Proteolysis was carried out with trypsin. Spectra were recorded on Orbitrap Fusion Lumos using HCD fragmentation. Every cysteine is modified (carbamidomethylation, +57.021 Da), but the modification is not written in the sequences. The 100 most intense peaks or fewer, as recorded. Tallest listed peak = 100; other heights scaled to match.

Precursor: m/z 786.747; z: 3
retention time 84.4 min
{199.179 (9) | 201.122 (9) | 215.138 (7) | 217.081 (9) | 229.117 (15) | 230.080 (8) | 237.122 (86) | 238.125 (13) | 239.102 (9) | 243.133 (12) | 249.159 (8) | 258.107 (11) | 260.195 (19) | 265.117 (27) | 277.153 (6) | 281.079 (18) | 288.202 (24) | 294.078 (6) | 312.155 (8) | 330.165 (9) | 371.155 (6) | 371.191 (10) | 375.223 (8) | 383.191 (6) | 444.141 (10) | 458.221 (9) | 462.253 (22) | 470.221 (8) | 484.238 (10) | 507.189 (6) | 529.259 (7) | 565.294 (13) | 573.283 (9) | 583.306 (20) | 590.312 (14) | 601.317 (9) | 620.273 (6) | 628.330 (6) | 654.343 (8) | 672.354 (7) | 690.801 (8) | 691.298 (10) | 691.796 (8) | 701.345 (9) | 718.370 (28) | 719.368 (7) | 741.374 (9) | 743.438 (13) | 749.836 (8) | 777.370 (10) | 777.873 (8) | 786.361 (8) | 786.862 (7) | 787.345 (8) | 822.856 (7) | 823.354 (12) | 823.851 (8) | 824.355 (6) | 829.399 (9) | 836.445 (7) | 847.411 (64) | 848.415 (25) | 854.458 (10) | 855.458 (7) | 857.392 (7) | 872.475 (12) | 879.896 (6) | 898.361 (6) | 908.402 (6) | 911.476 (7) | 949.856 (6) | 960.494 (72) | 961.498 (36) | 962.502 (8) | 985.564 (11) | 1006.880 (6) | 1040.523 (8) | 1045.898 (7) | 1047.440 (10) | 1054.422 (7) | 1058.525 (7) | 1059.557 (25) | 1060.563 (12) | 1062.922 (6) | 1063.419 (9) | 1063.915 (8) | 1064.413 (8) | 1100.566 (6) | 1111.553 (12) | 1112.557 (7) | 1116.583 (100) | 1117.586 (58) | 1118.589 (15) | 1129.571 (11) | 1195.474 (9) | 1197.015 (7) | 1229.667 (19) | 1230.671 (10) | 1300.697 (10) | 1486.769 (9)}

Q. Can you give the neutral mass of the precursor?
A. A neutral mass of 2357.219 Da follows from (m/z − 1.00728) × 3.

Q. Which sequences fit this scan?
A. LDTATVASLGEAIGVLEQQSDLK
Probability: 0.99

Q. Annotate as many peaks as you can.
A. [(201.122, "a2"), (215.138, "int LE-CO"), (217.081, "int DT"), (229.117, "b2"), (243.133, "int LE"), (258.107, "int EQ"), (260.195, "y2"), (312.155, "b3-H2O"), (330.165, "b3"), (371.191, "int LEQ"), (375.223, "y3"), (383.191, "b4-H2O"), (462.253, "y4"), (484.238, "b5-H2O"), (573.283, "y5-NH3"), (583.306, "b6-H2O"), (590.312, "y5"), (601.317, "b6"), (654.343, "b7-H2O"), (672.354, "b7"), (701.345, "y6-NH3"), (718.370, "y6"), (719.368, "y6 iso1"), (741.374, "b8-H2O"), (829.399, "y7-H2O"), (847.411, "y7"), (848.415, "y7 iso1"), (854.458, "b9-H2O"), (855.458, "b9-H2O iso1"), (872.475, "b9"), (911.476, "b10-H2O"), (960.494, "y8"), (961.498, "y8 iso1"), (962.502, "y8 iso2"), (1040.523, "b11-H2O"), (1058.525, "b11"), (1059.557, "y9"), (1060.563, "y9 iso1"), (1111.553, "b12-H2O"), (1112.557, "b12-H2O iso1"), (1116.583, "y10"), (1117.586, "y10 iso1"), (1118.589, "y10 iso2"), (1129.571, "b12"), (1229.667, "y11"), (1230.671, "y11 iso1"), (1300.697, "y12"), (1486.769, "y14")]

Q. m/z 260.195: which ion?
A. The ion y2 accounts for m/z 260.195: the last 2 residues (LK), charge 1+.

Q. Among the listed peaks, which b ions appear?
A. b2, b3, b6, b7, b9, b11 and b12.

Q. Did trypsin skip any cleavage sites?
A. Zero.